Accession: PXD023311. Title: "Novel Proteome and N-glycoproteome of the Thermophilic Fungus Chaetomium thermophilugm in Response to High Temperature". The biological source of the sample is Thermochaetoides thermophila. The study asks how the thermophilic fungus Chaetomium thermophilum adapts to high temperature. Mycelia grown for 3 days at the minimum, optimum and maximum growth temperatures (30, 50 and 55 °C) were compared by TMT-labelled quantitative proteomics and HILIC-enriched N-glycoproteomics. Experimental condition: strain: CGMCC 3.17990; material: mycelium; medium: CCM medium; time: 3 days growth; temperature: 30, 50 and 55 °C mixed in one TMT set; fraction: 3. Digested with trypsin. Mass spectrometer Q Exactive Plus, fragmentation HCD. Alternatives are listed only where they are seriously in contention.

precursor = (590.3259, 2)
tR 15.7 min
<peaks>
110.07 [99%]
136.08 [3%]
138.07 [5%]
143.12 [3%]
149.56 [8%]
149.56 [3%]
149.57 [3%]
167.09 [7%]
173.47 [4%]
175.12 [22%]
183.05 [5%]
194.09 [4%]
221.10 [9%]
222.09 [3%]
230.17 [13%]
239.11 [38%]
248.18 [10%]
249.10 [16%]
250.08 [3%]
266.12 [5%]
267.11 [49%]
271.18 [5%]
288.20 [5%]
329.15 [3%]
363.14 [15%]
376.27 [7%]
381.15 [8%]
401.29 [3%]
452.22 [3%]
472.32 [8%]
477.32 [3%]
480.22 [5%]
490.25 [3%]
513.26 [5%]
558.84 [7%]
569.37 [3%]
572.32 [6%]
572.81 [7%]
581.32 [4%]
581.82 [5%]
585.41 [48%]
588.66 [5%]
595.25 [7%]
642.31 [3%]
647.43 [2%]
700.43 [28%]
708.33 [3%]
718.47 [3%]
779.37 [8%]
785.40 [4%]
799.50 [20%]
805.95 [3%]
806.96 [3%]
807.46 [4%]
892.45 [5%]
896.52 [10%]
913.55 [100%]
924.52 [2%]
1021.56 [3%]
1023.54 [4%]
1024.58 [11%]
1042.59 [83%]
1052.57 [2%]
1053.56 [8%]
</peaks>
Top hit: HENVDLAIIR
P(correct): 99%
Modified residues: none; Theoretical neutral mass: 1178.6408 Da; Matched intensity: 78%; Cleavages seen: 9 of 9; Precursor neutral mass: 1178.637 Da; Order not shown by the fragments: none
Peak annotations: Imm-H = 110.07, y1 = 175.12, a2 = 239.11, b2-H2O = 249.10, b2 = 267.11, y2-NH3 = 271.18, y2 = 288.20, internal-NVD = 329.15, b3-H2O = 363.14, b3 = 381.15, y3 = 401.29, a4 = 452.22, y4 = 472.32, b4 = 480.22, p-H2O^2+ = 581.32, p-NH3^2+ = 581.82, y5 = 585.41, b5 = 595.25, y6 = 700.43, b6 = 708.33, b7 = 779.37, y7 = 799.50, b8 = 892.45, y8-NH3 = 896.52, y8 = 913.55, y9-H2O = 1024.58, y9 = 1042.59